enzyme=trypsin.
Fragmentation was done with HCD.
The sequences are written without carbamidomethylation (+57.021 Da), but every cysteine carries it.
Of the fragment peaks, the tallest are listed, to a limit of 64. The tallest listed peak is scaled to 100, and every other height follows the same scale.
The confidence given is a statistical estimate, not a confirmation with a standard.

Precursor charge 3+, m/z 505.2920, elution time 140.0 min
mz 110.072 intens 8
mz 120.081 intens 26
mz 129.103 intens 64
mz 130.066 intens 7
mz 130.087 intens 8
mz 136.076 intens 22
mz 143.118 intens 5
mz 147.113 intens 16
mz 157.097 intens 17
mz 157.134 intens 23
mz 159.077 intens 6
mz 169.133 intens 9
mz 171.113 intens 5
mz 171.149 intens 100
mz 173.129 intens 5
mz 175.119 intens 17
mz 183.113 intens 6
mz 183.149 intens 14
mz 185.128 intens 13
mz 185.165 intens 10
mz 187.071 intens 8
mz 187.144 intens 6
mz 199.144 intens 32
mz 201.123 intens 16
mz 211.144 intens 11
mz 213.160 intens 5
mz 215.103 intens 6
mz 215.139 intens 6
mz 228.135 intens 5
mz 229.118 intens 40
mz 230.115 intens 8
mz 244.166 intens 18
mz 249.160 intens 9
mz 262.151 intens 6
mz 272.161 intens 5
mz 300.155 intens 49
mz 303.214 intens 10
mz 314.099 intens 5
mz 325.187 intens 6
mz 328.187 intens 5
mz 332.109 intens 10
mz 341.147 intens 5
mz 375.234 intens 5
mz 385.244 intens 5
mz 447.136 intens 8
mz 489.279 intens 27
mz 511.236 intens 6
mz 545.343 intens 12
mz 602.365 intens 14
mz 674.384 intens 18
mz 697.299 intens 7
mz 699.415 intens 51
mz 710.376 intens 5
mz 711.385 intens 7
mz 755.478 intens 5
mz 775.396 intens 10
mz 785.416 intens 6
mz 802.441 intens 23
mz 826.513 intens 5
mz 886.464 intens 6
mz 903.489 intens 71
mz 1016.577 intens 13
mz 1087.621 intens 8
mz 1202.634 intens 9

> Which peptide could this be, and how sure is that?
VVLDAITQELERK
Probability correct: 0.99

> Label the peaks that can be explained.
y1-18 = 129.103; y1-17 = 130.087; y1 = 147.113; a2 = 171.149; b2 = 199.144; internal LDA = 300.155; y2 = 303.214; internal VLD = 328.187; y4 = 545.343; y5 = 674.384; y6-17 = 785.416; y6 = 802.441; y7-17 = 886.464; y7 = 903.489; y8 = 1016.577; y9 = 1087.621; y10 = 1202.634